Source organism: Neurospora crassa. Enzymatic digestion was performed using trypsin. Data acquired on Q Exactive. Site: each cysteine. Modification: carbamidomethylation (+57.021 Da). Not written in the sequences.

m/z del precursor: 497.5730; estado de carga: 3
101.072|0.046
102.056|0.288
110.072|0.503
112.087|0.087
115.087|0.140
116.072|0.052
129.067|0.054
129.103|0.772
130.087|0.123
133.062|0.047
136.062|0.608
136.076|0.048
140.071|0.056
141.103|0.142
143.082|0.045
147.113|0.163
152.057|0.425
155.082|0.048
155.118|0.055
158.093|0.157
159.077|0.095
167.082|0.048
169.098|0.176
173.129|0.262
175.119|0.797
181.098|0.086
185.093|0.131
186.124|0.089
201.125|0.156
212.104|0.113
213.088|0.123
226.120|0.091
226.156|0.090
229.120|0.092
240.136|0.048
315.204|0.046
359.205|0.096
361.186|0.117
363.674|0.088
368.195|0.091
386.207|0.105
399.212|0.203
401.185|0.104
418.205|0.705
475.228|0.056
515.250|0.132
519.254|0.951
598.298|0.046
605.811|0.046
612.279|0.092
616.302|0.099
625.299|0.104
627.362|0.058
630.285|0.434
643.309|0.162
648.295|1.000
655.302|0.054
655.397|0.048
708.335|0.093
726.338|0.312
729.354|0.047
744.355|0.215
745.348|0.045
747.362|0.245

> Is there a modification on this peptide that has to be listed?
No, none to report.

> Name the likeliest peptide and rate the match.
AGKEEGATVETGGER (0.99)

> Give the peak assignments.
ion	m/z
y1+ +R	175.12
y3+ +GE	361.19
y3++	181.10
y4+ +G	418.21
y5+ +T	519.25
y6+ +E	648.30
y7+ +V	747.36
b2+ +AG	129.07
b4+ +KE	386.21
b5+ +E	515.25
b7+ +GA	643.31
b8+ +T	744.36
y1-NH3+	158.09
y4-NH3+	401.19
y6-H2O+	630.29
y7-H2O+	729.35
b3-NH3+	240.14
b4-H2O+	368.20
b4-NH3++	185.09
b7-H2O+	625.30
b8-H2O+	726.34
b8-H2O++	363.67
a2+	101.07
int(TG)	159.08
int(TV-CO)	173.13
int(GK)	186.12
int(TV)	201.13
int(VE)	229.12
immonium E	102.06
immonium R-NH3	112.09